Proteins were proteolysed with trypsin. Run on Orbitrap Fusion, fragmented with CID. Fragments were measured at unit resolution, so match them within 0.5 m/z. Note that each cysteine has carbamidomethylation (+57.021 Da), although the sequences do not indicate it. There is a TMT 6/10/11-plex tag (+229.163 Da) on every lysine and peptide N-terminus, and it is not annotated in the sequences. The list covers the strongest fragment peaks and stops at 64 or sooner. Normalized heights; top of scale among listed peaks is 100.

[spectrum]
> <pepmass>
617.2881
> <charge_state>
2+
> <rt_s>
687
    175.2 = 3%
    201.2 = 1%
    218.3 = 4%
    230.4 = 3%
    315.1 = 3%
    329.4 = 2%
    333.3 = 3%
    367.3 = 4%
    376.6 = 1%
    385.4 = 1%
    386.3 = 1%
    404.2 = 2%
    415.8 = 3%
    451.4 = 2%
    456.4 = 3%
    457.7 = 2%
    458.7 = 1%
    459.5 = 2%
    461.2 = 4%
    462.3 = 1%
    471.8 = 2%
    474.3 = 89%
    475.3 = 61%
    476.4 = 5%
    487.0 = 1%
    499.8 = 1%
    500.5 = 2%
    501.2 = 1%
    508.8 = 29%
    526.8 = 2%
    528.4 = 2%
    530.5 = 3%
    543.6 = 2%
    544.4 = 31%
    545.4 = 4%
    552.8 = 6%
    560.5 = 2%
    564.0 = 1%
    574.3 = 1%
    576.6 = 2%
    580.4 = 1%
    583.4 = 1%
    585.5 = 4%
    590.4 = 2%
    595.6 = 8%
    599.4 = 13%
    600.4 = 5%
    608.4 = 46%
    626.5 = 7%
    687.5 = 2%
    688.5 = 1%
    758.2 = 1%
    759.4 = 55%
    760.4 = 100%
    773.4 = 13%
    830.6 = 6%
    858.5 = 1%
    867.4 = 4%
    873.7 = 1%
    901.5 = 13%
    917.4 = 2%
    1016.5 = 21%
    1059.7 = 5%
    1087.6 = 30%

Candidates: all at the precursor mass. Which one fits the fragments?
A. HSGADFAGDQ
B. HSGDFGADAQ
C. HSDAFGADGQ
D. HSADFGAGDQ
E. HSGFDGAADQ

Answer: B
Compare the matched b and y ions: 6 for A, 17 for B, 5 for C, 6 for D and 14 for E.

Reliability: 0.99
Fragment annotation: y2 218.3, y3-18 315.1, y3 333.3, b1 367.3, y4 404.2, y5 461.2, y5 iso1 462.3, b8(2+) 508.8, b9(2+) 544.4, b4 626.5, b5 773.4, b6 830.6, y9 867.4, b7 901.5, b8 1016.5, a9 1059.7, b9 1087.6